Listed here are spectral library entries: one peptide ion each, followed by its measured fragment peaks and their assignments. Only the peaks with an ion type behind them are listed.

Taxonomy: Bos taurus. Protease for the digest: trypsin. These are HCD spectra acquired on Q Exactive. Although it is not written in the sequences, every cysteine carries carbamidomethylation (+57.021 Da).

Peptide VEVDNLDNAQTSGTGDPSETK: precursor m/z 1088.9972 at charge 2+
#1 picco 201.123 int. 6 a(2)
#2 picco 229.119 int. 26 b(2)
#3 picco 248.160 int. 14 y(2)
#4 picco 343.162 int. 7 int. DNL
#5 picco 442.229 int. 4 int. VDNL
#6 picco 443.215 int. 5 b(4)
#7 picco 464.235 int. 5 y(4)
#8 picco 540.230 int. 9 b(5)-NH3
#9 picco 543.281 int. 8 y(5)-H2O
#10 picco 557.258 int. 11 b(5)
#11 picco 561.288 int. 100 y(5)
#12 picco 653.312 int. 8 b(6)-NH3
#13 picco 670.340 int. 11 b(6)
#14 picco 676.315 int. 6 y(6)
#15 picco 733.338 int. 18 y(7)
#16 picco 785.364 int. 7 b(7)
#17 picco 834.381 int. 9 y(8)
#18 picco 891.398 int. 26 y(9)
#19 picco 899.412 int. 5 b(8)
#20 picco 953.429 int. 6 b(9)-NH3
#21 picco 970.453 int. 15 b(9)
#22 picco 978.438 int. 30 y(10)
#23 picco 1079.490 int. 36 y(11)
#24 picco 1098.500 int. 5 b(10)
#25 picco 1189.538 int. 4 y(12)-H2O
#26 picco 1190.528 int. 10 y(12)-NH3
#27 picco 1207.541 int. 19 y(12)
#28 picco 1278.580 int. 18 y(13)
#29 picco 1392.618 int. 17 y(14)
#30 picco 1490.632 int. 6 y(15)-NH3
#31 picco 1507.651 int. 25 y(15)
#32 picco 1620.754 int. 5 y(16)
ID confidence: 0.99